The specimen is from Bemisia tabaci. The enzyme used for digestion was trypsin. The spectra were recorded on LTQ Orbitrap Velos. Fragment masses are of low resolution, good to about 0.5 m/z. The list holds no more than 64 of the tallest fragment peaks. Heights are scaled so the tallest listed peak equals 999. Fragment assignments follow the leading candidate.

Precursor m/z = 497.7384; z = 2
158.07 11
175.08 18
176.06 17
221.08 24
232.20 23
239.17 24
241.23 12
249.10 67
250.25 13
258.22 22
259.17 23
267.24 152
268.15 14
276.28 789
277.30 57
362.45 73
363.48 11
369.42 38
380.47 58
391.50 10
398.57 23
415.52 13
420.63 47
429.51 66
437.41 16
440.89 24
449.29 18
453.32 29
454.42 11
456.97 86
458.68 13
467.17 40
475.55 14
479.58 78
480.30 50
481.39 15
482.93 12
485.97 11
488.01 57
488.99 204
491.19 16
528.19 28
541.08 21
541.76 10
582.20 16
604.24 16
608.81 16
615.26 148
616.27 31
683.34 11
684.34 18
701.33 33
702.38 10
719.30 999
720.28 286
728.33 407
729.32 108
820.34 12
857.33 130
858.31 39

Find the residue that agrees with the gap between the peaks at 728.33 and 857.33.
The spacing comes out at 129.00. That corresponds to glutamate (E), residue mass 129.04.

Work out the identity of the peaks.
ion	m/z
y2	276.28
y4	528.19
y5	615.26
y6	728.33
y7	857.33
b2	267.24
b4	467.17
b6	719.30
y2-H2O	258.22
y2-NH3	259.17
b2-H2O	249.10
b6-H2O	701.33
a2	239.17
precursor-H2O^2	488.99
y5+i	616.27
b6-H2O+i	702.38
b6+i	720.28
y6+i	729.32
y7+i	858.31

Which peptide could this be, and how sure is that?
HEISHDTR
Reliability: very strong, 99%

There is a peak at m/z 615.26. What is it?
The ion y5 accounts for m/z 615.26: the last 5 residues (SHDTR), charge 1+.

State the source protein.
NADH-cytochrome b5 reductase (BEMITA_LOCUS11836, A0A9P0CES7), residues 86 to 93.